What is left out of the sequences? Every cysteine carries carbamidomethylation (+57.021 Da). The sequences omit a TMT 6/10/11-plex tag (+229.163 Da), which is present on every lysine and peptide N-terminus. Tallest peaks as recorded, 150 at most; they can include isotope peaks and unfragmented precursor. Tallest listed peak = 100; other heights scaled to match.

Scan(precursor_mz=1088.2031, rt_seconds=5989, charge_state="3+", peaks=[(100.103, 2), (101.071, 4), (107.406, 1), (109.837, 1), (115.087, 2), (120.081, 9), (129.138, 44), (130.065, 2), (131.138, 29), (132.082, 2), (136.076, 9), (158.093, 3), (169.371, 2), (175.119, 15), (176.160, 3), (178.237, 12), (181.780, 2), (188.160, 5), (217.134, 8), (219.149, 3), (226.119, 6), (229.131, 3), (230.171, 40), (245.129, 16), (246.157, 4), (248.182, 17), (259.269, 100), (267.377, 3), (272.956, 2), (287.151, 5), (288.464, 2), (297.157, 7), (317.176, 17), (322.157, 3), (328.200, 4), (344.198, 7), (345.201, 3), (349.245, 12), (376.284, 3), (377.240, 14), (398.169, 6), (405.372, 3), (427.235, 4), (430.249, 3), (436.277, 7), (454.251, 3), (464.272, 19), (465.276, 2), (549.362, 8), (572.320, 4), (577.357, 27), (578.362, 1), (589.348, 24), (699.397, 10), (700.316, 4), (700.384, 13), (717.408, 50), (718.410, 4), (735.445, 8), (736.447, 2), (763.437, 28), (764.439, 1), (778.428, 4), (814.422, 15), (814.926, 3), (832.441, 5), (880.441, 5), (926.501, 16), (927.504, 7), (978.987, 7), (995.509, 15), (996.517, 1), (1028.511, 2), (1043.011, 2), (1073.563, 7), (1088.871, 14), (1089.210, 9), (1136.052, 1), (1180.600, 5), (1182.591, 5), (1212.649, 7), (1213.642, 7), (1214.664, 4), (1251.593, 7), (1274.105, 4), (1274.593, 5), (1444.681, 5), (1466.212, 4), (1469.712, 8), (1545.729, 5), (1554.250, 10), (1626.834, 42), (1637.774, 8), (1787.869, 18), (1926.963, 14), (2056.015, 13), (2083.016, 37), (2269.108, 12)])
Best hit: FSLWYFRPQGDCPAQWYNQPFVAR
Confidence in the match: 0.99
Other contenders: none in contention
Modified residues: only the fixed ones
Formula: C152[13C]4H213N38[15N]O37S
Precursor error: +2.0 ppm
Explained intensity: 60%
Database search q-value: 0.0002
Source protein: Cell wall hydrolase CwlJ (cwlJ, P42249)
Position in protein: 98-121
Taxon: Bacillus subtilis
Neutral mass: 3261.587 Da
Residues the ladder does not order: R7-D11, C12-Q15, Y17-N18, P20-V22
Marked peaks: 175.119 -> y(1), 246.157 -> y(2), 589.348 -> y(5), 717.408 -> y(6), 1180.600 -> y(9), 377.240 -> b(1), 464.272 -> b(2), 577.357 -> b(3), 763.437 -> b(4), 926.501 -> b(5), 1073.563 -> b(6), 1626.834 -> b(11), 2083.016 -> b(15), 2269.108 -> b(16), 158.093 -> y(1)-NH3, 229.131 -> y(2)-NH3, 328.200 -> y(3)-NH3, 572.320 -> y(5)-NH3, 700.384 -> y(6)-NH3, 814.422 -> y(7)-NH3, 1212.649 -> b(7)-NH3, 349.245 -> a(1), 436.277 -> a(2), 549.362 -> a(3), 735.445 -> a(4), 217.134 -> internal PF-CO, 226.119 -> internal PQ, 245.129 -> internal PF, 297.157 -> internal PAQ, 344.198 -> internal PFV, 398.169 -> internal PQGD, 101.071 -> immonium Q, 120.081 -> immonium F, 136.076 -> immonium Y, 230.171 -> whole tag, 129.138 -> tag reporter, 131.138 -> tag reporter, 345.201 -> internal PFV iso1, 465.276 -> b(2) iso1, 578.362 -> b(3) iso1, 718.410 -> y(6) iso1, 736.447 -> a(4) iso1, 764.439 -> b(4) iso1, 927.504 -> b(5) iso1, 1213.642 -> b(7)-NH3 iso1

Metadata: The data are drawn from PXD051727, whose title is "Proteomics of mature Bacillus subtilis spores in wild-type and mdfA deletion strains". Species sampled: Bacillus subtilis PY79. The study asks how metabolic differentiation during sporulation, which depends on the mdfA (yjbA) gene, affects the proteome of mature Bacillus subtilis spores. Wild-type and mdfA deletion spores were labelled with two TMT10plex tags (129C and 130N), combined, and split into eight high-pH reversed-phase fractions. The protease used was trypsin. MS used: Orbitrap Fusion.